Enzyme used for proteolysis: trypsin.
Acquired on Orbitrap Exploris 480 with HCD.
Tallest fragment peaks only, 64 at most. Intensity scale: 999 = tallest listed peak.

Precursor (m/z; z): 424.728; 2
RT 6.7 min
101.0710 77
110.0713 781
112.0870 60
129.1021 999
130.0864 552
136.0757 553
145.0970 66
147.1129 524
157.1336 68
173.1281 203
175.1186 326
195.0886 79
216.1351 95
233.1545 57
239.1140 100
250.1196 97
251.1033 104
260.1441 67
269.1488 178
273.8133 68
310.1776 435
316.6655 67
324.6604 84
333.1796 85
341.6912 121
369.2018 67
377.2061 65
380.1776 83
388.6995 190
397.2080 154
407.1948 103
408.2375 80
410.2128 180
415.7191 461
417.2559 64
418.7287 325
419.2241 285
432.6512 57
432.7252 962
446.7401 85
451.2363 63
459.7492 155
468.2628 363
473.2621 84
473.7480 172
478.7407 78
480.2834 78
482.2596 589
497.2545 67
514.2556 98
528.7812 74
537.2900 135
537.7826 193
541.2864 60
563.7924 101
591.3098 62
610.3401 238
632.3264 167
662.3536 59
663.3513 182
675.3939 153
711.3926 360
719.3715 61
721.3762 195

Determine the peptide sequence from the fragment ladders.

Taking the precursor at m/z 424.728 with its charge of 2+, we get a neutral mass of 847.441 Da.

y ladder as read from the C-terminus, with water plus a proton (19.018) as the base:
y1 175.1186: +156.1008 = R
y3 369.2018: +194.0832 = a gap consistent with G + H
y4 497.2545: +128.0527 = Q
y5 610.3401: +113.0856 = L/I
y6 711.3926: +101.0525 = T
Remaining mass between the last y ion and MH+: 137.06 = H

So far the sequence reads HTLQ[194.0832 Da]R, with masses in place of the unread parts. Any L could be I.

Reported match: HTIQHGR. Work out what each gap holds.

194.0832 Da is HG, whose residues add up to 194.080.
Whole peptide: calculated 847.441 Da, measured 847.441.

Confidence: good
Peak assignments: 101.0710 -> imm(Q), 110.0713 -> imm(H), 112.0870 -> imm(R-NH3), 175.1186 -> y1, 239.1140 -> b2, 369.2018 -> y3, 415.7191 -> precursor-H2O++, 497.2545 -> y4, 610.3401 -> y5, 711.3926 -> y6